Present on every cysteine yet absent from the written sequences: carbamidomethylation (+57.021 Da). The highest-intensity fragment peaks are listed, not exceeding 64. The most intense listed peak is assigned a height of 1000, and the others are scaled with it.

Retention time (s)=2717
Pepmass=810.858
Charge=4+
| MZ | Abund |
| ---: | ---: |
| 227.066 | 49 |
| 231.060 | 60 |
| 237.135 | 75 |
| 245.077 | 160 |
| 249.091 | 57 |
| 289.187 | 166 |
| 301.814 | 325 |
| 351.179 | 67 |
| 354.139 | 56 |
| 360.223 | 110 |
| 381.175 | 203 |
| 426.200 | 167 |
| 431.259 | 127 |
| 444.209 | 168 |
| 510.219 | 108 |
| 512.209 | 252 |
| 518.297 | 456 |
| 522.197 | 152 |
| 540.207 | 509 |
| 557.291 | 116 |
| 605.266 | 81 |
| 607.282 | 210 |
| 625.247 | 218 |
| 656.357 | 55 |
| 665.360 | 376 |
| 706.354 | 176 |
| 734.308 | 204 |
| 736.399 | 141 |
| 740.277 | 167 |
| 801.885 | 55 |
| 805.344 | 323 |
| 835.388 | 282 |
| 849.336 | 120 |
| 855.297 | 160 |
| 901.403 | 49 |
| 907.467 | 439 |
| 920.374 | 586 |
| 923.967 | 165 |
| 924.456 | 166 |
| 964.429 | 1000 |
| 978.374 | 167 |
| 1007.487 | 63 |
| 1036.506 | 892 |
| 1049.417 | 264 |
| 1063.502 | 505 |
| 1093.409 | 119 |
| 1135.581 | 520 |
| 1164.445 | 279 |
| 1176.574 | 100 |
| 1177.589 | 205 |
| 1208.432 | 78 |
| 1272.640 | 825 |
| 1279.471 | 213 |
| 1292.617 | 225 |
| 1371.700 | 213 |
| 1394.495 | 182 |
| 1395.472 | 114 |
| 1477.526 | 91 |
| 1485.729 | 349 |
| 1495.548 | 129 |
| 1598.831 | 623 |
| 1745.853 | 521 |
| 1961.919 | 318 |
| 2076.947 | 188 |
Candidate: ADESHPPADEDDDTM(+15.99)INVHVEGNAFSAAAAK
Assignment confidence: 99%
Alternatives: n/a
Modifications: oxidation on M15
Elemental formula: C134H202N38O54S
Share of listed intensity explained: 69%
Backbone bonds with an ion: 22 of 30
Protein match: K Homology domain-containing protein (SMACR_06322, A0A8S9A2Y0)
Location: 248-278
Taxon: Sordaria macrospora
Precursor neutral mass: 3239.403 Da
Peak labels:
289.187  y3
360.223  y4
431.259  y5
518.297  y6
665.360  y7
736.399  y8
907.467  y10
1036.506  y11
1135.581  y12
1272.640  y13
1371.700  y14
1485.729  y15
1598.831  y16
1745.853  y17
923.967  y18++
1961.919  y19
2076.947  y20
540.207  b5
734.308  b7
805.344  b8
920.374  b9
1049.417  b10
1164.445  b11
1279.471  b12
1394.495  b13
1495.548  b14
522.197  b5-H2O
1477.526  b14-H2O
512.209  a5
227.066  int(DE-H2O)
231.060  int(DD)
237.135  int(VH)
245.077  int(DE)
249.091  int(TM(+15.99))
351.179  int(NVH)
354.139  int(ESH)
381.175  int(PPAD)
510.219  int(PPADE)
625.247  int(PPADED)
Probable second peptide in the scan: LGSADLVEEVNSSGSR [z=2] - b5 444.209, b6 557.291, y6 607.282, b7 656.357, y8 835.388, y9 964.429, y10 1063.502

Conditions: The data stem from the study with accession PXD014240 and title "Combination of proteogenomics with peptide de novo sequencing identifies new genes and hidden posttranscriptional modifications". The specimen is from Sordaria macrospora. Sample details: strain: R19027 (wild type); genotype: wild type; genome: PRJNA391581; material: mycelium; time: 7 days; medium: BMM liquid medium; method: trypsin digestion, pH 8. Proteolytic enzyme: trypsin.